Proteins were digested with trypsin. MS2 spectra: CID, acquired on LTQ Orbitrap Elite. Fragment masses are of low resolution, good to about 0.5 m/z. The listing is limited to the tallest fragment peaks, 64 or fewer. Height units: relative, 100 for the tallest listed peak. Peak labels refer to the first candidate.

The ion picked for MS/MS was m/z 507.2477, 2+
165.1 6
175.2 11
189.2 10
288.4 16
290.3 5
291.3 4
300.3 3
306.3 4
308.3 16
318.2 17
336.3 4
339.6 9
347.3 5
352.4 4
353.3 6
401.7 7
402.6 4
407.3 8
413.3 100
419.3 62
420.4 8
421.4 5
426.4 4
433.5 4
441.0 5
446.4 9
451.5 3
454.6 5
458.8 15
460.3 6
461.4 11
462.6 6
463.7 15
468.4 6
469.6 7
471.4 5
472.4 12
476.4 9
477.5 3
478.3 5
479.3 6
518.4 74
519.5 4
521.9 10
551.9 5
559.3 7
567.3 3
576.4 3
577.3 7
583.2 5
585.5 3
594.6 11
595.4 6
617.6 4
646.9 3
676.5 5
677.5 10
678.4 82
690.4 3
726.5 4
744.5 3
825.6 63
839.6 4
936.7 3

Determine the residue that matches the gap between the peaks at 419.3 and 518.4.
A difference of 99.1 is observed; it matches valine (V), residue mass 99.1.

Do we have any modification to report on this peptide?
Yes, this peptide has carbamidomethylation on C4.

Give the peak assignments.
- y1, 175.2
- b2, 189.2
- y2, 288.4
- a3, 308.3
- b3-H2O, 318.2
- b3, 336.3
- y6²⁺, 413.3
- y3, 419.3
- y3 M+1, 420.4
- b4-H2O, 478.3
- y4, 518.4
- y4 M+1, 519.5
- b5-H2O, 577.3
- y5, 678.4
- b6, 726.5
- y6, 825.6

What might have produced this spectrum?
STFC(cam)VMLR
Match confidence: 0.99
Alternative assignments: nothing close

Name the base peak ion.
The ion y6²⁺ gives the peak at m/z 413.3; it corresponds to the last 6 residues (FCVMLR), charge 2+.

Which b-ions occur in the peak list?
b2, b3 and b6.